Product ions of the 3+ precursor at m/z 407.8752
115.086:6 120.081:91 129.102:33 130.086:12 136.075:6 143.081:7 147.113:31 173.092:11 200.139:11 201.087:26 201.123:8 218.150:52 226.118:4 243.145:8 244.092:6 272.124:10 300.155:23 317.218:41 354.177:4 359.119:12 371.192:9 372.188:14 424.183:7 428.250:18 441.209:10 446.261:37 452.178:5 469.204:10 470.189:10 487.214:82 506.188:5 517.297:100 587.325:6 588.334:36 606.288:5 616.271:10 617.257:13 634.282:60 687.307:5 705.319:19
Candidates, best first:
  KNEDFAAEVAK	99%
Modifications: none; Backbone bonds with an ion: 9 of 10
Peak annotations: 147.113 [y1], 218.150 [y2], 317.218 [y3], 446.261 [y4], 517.297 [y5], 588.334 [y6], 243.145 [b2], 372.188 [b3], 487.214 [b4], 634.282 [b5], 705.319 [b6], 129.102 [y1-H2O], 130.086 [y1-NH3], 200.139 [y2-H2O], 201.123 [y2-NH3], 428.250 [y4-H2O], 226.118 [b2-NH3], 354.177 [b3-H2O], 469.204 [b4-H2O], 470.189 [b4-NH3], 616.271 [b5-H2O], 617.257 [b5-NH3], 687.307 [b6-H2O], 606.288 [a5], 115.086 [internal-AA-CO], 143.081 [internal-AA], 173.092 [internal-AE-CO], 201.087 [internal-AE], 244.092 [internal-NE], 272.124 [internal-AAE], 300.155 [internal-AEV], 359.119 [internal-NED], 371.192 [internal-AAEV], 506.188 [internal-NEDF], 120.081 [immonium F]

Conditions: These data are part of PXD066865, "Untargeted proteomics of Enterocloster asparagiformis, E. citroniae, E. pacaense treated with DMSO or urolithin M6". The sample: material: cell lysate; treatment: vehicle (DMSO); time: 4 h. Protease used: trypsin. Data were collected on Orbitrap Fusion.